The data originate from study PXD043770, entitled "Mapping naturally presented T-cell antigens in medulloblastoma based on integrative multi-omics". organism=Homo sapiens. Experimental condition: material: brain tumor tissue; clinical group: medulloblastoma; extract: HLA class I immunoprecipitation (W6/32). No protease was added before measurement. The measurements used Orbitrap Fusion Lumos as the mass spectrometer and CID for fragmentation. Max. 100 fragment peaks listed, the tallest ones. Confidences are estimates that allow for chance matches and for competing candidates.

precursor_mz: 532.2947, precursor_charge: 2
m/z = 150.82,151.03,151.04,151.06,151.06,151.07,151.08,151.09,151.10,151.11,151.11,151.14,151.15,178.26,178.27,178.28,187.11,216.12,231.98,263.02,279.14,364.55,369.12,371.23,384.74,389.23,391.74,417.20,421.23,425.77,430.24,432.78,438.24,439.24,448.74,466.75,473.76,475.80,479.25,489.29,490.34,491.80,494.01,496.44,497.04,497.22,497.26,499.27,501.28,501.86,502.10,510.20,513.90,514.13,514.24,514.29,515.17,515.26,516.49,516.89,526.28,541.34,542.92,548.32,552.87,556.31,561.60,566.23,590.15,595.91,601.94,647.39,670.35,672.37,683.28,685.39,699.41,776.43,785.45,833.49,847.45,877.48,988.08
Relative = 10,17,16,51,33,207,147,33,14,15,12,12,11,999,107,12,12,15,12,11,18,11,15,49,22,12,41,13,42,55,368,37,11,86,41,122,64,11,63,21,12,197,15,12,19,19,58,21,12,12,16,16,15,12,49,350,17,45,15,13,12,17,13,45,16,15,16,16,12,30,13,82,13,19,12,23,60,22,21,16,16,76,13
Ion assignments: b2 = 187.11 | y2 = 279.14 | b4 = 417.20 | y7-H2O^2 = 430.24 | y7^2 = 439.24 | b8^2 = 466.75 | y4 = 548.32 | y5 = 647.39 | b6 = 672.37 | y6 = 776.43 | b7 = 785.45 | y7 = 877.48
Putative peptide: VSTEVRLM[Oxidation]I
Conf.: confident, 99%
Elemental formula: C45H82N12O15S
Calculated mass: 1062.5743 Da
Mass error: +0.5 ppm
Share of listed intensity explained: 20%
Backbone bonds with an ion: 7 of 8
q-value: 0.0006
Protein's organism: Homo sapiens
Neutral mass: 1062.575 Da
Stretches of unproven order: V1-S2